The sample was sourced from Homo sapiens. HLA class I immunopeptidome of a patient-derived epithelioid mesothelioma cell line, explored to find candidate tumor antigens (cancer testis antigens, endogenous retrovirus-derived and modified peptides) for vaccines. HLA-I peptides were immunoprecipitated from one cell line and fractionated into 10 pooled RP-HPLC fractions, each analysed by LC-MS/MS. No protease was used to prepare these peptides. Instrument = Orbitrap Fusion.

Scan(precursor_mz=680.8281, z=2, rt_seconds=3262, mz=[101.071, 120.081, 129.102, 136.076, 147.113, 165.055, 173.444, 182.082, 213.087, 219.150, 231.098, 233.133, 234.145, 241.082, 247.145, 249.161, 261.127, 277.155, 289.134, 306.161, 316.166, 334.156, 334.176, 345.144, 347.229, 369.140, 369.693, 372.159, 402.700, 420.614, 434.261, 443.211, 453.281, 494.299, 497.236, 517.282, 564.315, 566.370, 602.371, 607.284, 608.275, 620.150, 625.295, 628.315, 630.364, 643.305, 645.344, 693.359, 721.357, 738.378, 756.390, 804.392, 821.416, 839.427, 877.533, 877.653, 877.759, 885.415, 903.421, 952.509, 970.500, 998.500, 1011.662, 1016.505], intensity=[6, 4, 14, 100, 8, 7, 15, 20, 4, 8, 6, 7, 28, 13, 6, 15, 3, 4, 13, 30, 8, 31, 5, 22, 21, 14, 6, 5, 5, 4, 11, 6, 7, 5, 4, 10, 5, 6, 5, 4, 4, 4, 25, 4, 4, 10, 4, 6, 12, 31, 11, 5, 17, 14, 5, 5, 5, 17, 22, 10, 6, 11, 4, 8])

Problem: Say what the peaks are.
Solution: 182.082 [y1+ +Y] | 345.144 [y2+ +Y] | 643.305 [b5+] | 756.390 [b6+ +L] | 903.421 [b7+ +M(+15.99)] | 1016.505 [b8+ +L] | 241.082 [b2-H2O+] | 369.140 [b3-H2O+] | 497.236 [b4-H2O+] | 625.295 [b5-H2O+] | 738.378 [b6-H2O+] | 369.693 [b6-H2O++] | 839.427 [b7-CH4SO+] | 885.415 [b7-H2O+] | 443.211 [b7-H2O++] | 952.509 [b8-CH4SO+] | 998.500 [b8-H2O+] | 231.098 [a2+] | 233.133 [int. LM(+15.99)-CO] | 249.161 [int. LY-CO] | 261.127 [int. LM(+15.99)] | 277.155 [int. LY] | 517.282 [int. KQLM(+15.99)] | 101.071 [Q immonium] | 136.076 [Y immonium]

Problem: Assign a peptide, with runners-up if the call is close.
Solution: EEQKQLM(+15.99)LYY [99%]

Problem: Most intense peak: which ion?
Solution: At m/z 136.076 the ion is Y immonium, which denotes the immonium ion of tyrosine.

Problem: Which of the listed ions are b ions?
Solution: b5, b6, b7 and b8.